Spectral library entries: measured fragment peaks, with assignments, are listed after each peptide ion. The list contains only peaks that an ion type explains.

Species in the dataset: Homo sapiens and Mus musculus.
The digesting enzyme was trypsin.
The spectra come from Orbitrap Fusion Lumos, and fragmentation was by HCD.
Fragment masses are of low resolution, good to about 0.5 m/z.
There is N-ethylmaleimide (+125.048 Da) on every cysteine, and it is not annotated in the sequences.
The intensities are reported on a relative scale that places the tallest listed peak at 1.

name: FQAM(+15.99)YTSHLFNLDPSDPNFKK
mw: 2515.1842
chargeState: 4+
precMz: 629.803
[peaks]
147.09/0.329 y1+
258.15/0.150 b2-H2O+ or y2-NH3+
259.18/0.300 b2-NH3+
276.23/0.568 b2+
317.36/0.288 y5++
347.28/0.224 b3+
418.26/0.236 y7++
466.91/1.000 y8++
494.07/0.170 b4+
548.29/0.162 b9++
620.89/0.306 y16+++
633.40/0.758 y5+
634.43/0.383 y5+ M+1
678.96/0.489 b11++
748.36/0.179 y6+
835.53/0.350 y7+
932.51/0.775 y8+
933.50/0.480 y8+ M+1
1047.46/0.215 y9+
How sure: near certain, 99%

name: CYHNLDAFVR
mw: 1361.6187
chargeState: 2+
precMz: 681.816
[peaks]
120.08/0.246 imm. F
136.10/0.183 imm. Y
175.16/0.371 y1+
274.16/0.107 y2+
364.22/0.152 a2+
421.30/0.108 y3+
474.35/0.098 y4-H2O+
486.37/0.474 y8++
492.28/0.573 y4+
493.37/0.156 y4+ M+1
501.22/0.245 a3+
529.21/0.281 b3+
607.34/0.377 y5+
608.26/0.147 y5+ M+1
615.19/0.112 a4+
643.24/0.280 b4+
644.23/0.110 b4+ M+1
720.52/0.403 y6+
721.42/0.187 y6+ M+1
756.32/0.154 b5+
834.40/1.000 y7+
835.45/0.407 y7+ M+1
871.31/0.205 b6+
872.35/0.134 b6+ M+1
942.44/0.155 b7+
954.44/0.101 y8-NH3+
971.50/0.307 y8+
972.46/0.110 y8+ M+1
1089.43/0.150 b8+
How sure: near certain, 99%

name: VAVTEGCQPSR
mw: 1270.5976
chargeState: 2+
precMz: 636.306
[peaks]
143.19/0.268 a2+
157.17/0.095 y1-H2O+
171.16/0.624 b2+
175.10/0.209 y1+
270.21/0.146 b3+
359.22/0.196 y3+
371.23/0.059 b4+
487.28/0.065 y4+
627.46/0.139 precursor-H2O++
715.38/0.089 y5+
772.38/0.639 y6+
773.36/0.200 y6+ M+1
901.39/0.512 y7+
902.38/0.242 y7+ M+1
1002.46/1.000 y8+
1003.44/0.499 y8+ M+1
1097.59/0.080 b10+
1101.51/0.333 y9+
1102.53/0.153 y9+ M+1
1172.55/0.115 y10+
How sure: near certain, 99%